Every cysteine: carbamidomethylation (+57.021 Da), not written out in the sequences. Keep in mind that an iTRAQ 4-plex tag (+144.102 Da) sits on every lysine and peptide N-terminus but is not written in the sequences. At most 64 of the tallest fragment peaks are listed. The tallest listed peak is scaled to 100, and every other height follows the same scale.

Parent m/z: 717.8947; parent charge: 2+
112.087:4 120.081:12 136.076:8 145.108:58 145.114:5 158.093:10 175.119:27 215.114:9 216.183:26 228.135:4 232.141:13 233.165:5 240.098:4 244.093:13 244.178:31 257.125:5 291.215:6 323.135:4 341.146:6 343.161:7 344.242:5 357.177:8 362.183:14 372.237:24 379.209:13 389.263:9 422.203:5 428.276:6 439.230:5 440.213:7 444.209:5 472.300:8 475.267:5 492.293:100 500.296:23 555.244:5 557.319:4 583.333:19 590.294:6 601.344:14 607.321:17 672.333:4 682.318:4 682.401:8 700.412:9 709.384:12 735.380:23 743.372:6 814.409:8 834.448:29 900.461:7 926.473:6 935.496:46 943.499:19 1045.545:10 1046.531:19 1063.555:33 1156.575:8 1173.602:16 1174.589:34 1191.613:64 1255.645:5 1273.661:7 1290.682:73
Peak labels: 175.119 y1, 232.141 y2, 379.209 y3, 492.293 y4, 607.321 y5, 735.380 y6, 834.448 y7, 935.496 y8, 1063.555 y9, 1191.613 y10, 244.178 b1, 372.237 b2, 500.296 b3, 601.344 b4, 700.412 b5, 943.499 b7, 158.093 y1-NH3, 215.114 y2-NH3, 362.183 y3-NH3, 475.267 y4-NH3, 590.294 y5-NH3, 1045.545 y9-H2O, 1046.531 y9-NH3, 1173.602 y10-H2O, 1174.589 y10-NH3, 583.333 b4-H2O, 682.401 b5-H2O, 926.473 b7-NH3, 216.183 a1, 344.242 a2, 472.300 a3, 709.384 parent-NH3²⁺, 228.135 int. VQ, 244.093 int. QD, 257.125 int. QQ, 343.161 int. VQD, 357.177 int. QDL, 444.209 int. TVQD, 112.087 immonium R-NH3, 120.081 immonium F, 145.108 whole tag
Putative peptide: VQQTVQDLFGR - very high
Mods: only the fixed ones
Molecular formula: C60[13C]3H103N18[15N]O19
Theoretical neutral mass: 1433.7749 Da
Intensity explained: 80%
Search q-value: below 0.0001
Neutral mass: 1433.775 Da
Stretches of unproven order: none

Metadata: The sample was obtained from Mus musculus. The sample: material: sperm; itraq mix: Cmtm4 knockout and wild type. Proteolysis was carried out with trypsin. What were the spectra measured on? Q Exactive.